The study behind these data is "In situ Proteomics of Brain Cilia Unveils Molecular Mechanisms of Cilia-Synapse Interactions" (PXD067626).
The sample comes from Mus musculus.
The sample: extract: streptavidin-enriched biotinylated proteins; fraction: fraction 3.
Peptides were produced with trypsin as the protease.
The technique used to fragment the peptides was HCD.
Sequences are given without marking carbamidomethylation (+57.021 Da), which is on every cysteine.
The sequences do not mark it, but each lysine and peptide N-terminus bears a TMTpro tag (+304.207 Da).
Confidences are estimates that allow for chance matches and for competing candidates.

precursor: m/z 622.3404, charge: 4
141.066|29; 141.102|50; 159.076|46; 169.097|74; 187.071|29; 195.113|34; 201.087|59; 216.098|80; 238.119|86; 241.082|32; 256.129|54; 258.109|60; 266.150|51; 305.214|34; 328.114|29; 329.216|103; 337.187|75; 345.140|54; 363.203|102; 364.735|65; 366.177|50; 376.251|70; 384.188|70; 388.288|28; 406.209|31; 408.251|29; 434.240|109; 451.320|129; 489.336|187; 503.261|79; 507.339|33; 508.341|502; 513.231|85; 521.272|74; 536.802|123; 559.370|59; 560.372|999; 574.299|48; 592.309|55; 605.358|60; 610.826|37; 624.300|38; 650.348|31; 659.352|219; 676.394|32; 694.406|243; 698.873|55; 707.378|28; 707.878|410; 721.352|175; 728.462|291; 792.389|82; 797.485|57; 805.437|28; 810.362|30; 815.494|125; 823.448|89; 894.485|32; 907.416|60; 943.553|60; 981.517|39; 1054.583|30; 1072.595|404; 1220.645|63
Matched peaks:
y1 +K 451.320
y2 +G 508.341
y4 +AD 694.406
y5 +E 823.448
y6 +A 894.485
y7 +S 981.517
y10 +PAA 1220.645
y10++ 610.826
y11++ +P 659.352
y12++ +P 707.878
b1 +A 376.251
b2 +L 489.336
b3 +A 560.372
b5 +PA 728.462
b6 +S 815.494
b7 +Q 943.553
b8 +E 1072.595
y3-H2O 605.358
y4-H2O 676.394
y5-H2O 805.437
y11-H2O++ 650.348
y12-H2O++ 698.873
b6-H2O 797.485
b8-H2O 1054.583
internal AS-H2O 141.066
internal AP-CO 141.102
internal AS 159.076
internal AP 169.097
internal AD 187.071
internal PP 195.113
internal AE 201.087
internal SQ 216.098
internal PAS-H2O 238.119
internal PAS 256.129
internal QE 258.109
internal PPA 266.150
internal PPAA 337.187
internal SQE 345.140
internal PPPA 363.203
internal PASQ 384.188
internal PPPAA 434.240
internal PASQE 513.231
internal PPPAAS 521.272
cleaved tag 305.214
Suggested sequence: ALAPASQEPPPAASAEADGK 0.99
PTMs: only the fixed ones; Chemical formula: C96[13C]14H178N24[15N]4O36; Monoisotopic mass: 2485.3310 Da; Intensity explained: 82%; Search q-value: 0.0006; Residues whose order the peaks leave open: P4-A5, P11-A13, A17-D18